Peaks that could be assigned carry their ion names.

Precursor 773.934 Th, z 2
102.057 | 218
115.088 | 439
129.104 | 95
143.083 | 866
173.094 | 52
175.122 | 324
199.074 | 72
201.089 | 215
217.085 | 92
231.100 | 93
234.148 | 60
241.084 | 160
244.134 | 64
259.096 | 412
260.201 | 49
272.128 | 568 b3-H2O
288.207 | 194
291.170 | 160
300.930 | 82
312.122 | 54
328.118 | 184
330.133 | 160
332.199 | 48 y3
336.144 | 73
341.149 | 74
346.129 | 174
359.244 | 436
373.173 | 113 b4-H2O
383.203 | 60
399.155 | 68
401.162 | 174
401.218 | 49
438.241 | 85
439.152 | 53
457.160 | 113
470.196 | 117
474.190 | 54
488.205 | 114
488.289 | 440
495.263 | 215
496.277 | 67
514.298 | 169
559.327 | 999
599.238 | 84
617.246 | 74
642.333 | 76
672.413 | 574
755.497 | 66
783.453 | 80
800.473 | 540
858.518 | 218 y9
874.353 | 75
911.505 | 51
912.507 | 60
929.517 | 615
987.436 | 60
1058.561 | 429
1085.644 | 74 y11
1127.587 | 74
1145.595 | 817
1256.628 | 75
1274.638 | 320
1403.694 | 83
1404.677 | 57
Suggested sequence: TTSTANIGTALALQGK
Est. probability: 0.60
Competing matches: none of these, 0.40

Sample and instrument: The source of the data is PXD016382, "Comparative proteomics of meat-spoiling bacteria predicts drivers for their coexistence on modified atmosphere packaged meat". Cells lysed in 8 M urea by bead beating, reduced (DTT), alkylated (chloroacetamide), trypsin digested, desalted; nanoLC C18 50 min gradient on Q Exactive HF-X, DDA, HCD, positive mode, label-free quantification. Recorded for this sample: material: bacterial cells; medium: meat simulation medium; time: exponential growth phase. For digestion, trypsin was used. Spectra were acquired by HCD fragmentation; the instrument was Q Exactive HF-X.